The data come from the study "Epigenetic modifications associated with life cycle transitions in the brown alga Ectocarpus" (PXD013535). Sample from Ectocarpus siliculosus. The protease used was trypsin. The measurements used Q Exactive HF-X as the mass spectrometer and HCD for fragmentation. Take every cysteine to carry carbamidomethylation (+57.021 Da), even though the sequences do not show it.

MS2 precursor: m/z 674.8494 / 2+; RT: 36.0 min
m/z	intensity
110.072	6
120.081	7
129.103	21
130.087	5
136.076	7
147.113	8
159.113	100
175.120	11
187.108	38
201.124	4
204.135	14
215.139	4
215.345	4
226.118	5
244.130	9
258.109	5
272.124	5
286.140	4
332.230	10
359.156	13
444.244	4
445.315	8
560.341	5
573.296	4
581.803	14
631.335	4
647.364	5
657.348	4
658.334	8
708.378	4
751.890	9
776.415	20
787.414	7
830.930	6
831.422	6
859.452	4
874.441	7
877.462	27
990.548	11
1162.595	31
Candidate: SVGDLTSEDLKGK
How sure: almost certain
Mods: none
Molecular formula: C56H97N15O23
Theoretical neutral mass: 1347.6882 Da
Error: -2.9 ppm
Bonds covered: 11 of 12
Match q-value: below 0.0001
From protein: Phosphoglycerate kinase (PGK, D8LEV5)
Taxon: Ectocarpus siliculosus
Observed mass: 1347.684 Da
Peaks accounted for: 129.103 y1-18; 130.087 y1-17; 147.113 y1; 159.113 a2; 187.108 b2; 204.135 y2; 215.139 internal LT; 226.118 b3-18; 244.130 b3; 272.124 internal VGD; 286.140 internal GDL; 332.230 y3; 359.156 b4; 445.315 y4; 560.341 y5; 581.803 y11(2+); 631.335 y12(2+); 776.415 y7; 859.452 y8-18; 877.462 y8; 990.548 y9; 1162.595 y11